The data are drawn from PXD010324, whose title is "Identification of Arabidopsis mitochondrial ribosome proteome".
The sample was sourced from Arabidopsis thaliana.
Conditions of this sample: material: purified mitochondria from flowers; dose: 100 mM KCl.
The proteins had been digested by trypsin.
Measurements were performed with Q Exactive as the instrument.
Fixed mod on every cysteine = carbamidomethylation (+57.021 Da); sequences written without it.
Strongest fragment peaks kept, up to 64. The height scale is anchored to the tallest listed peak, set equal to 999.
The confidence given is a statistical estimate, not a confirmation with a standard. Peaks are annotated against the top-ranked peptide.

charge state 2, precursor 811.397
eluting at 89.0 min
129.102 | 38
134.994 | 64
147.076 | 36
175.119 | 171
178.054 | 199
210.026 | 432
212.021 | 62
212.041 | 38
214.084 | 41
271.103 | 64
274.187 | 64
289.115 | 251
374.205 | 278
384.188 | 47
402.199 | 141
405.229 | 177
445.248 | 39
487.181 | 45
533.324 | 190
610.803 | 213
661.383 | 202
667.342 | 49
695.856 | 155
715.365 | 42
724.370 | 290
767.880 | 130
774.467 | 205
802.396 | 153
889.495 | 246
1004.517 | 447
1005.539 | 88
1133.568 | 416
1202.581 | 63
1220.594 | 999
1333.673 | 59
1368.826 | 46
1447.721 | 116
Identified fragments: 175.12 [y1 +R], 274.19 [y2 +V], 405.23 [y3 +M], 533.32 [y4 +K], 661.38 [y5 +Q], 774.47 [y6 +I], 889.50 [y7 +D], 445.25 [y7++], 1004.52 [y8 +D], 1133.57 [y9 +E], 1220.59 [y10 +S], 610.80 [y10++], 1333.67 [y11 +L], 667.34 [y11++], 695.86 [y12++ +G], 1447.72 [y13 +G], 724.37 [y13++], 767.88 [y14++ +S], 289.12 [b4], 402.20 [b5 +L], 1202.58 [y10-H2O], 715.37 [y13-H2O++], 214.08 [b3-H2O], 271.10 [b4-H2O], 384.19 [b5-H2O], 147.08 [a2], 374.21 [a5], 802.40 [prec-H2O++]
Candidate peptides:
  SSGGLSEDDIQKMVR	near certain
Modifications: none
Molecular formula: C65H112N20O26S
Monoisotopic mass: 1620.7777 Da
Share of listed intensity explained: 84%
Observed mass: 1620.779 Da
Order not fixed by the main ion series: none